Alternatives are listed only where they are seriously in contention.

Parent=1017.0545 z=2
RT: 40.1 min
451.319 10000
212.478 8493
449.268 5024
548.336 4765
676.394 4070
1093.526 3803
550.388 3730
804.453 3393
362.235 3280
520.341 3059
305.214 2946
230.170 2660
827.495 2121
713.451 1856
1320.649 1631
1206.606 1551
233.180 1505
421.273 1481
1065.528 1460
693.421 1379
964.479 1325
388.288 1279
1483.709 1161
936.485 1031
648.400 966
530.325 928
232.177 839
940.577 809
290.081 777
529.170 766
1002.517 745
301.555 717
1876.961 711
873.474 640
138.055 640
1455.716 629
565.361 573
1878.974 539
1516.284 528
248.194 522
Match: [+304.2071]-GSVQQC[+57.0215]EINYVK[+304.2071] (99%)
Chemical formula: C76[13C]14H147N19[15N]4O27S | Monoisotopic mass: 2032.0909 Da | Precursor mass error: +1.8 ppm | Explained intensity: 73% | Cleavages seen: 11 of 11 | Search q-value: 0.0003 | From protein: Protein FRG1 (Frg1-ps1, A0A8I6AIP8) | Protein positions: 200-211 | Organism: Rattus norvegicus | Neutral mass: 2032.094 Da
Assignments: 451.319 (y1), 550.388 (y2), 713.451 (y3), 827.495 (y4), 940.577 (y5), 362.235 (b1), 449.268 (b2), 548.336 (b3), 676.394 (b4), 804.453 (b5), 964.479 (b6), 1093.526 (b7), 1206.606 (b8), 1320.649 (b9), 1483.709 (b10), 530.325 (b3-H2O), 421.273 (a2), 520.341 (a3), 648.400 (a4), 936.485 (a6), 1065.528 (a7), 1455.716 (a10), 290.081 (internal C[+57.0215]E), 305.214 (tag ion)

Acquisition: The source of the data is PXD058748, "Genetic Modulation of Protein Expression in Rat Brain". The sample material stems from Rattus norvegicus. Conditions of this sample: material: whole brain. Enzyme used for proteolysis: trypsin. Acquired on Orbitrap Fusion with HCD.